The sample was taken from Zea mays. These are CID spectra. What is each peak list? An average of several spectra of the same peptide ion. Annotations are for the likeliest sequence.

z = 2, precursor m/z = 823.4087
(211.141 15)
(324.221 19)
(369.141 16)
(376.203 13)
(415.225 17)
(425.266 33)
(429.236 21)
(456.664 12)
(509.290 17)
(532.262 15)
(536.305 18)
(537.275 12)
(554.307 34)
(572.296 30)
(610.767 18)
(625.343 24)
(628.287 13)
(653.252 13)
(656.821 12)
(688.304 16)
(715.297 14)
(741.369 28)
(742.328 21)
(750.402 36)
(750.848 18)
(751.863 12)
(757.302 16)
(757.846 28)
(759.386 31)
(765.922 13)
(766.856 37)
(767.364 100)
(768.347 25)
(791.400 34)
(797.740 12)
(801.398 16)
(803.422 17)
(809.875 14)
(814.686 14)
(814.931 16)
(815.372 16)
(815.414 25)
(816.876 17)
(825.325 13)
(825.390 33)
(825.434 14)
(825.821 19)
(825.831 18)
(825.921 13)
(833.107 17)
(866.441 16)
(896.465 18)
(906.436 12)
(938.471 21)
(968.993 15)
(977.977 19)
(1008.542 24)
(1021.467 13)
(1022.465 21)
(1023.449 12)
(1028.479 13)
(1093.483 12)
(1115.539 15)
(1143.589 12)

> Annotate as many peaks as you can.
766.86 → y13^2+
791.40 → p-64^2+
554.31 → b5
425.27 → b4
759.39 → y6
757.85 → y13-18^2+
741.37 → y6-18
625.34 → b6
324.22 → b3
536.31 → b5-18
532.26 → y4
211.14 → b2
1028.48 → y9-64
906.44 → y7

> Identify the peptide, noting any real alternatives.
#1 IPLTEADM(+15.99)QVELDR 0.99

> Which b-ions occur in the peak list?
b2, b3, b4, b5 and b6.

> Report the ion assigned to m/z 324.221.
The peak at m/z 324.221 belongs to b3, i.e. the first 3 residues (IPL), charge 1+.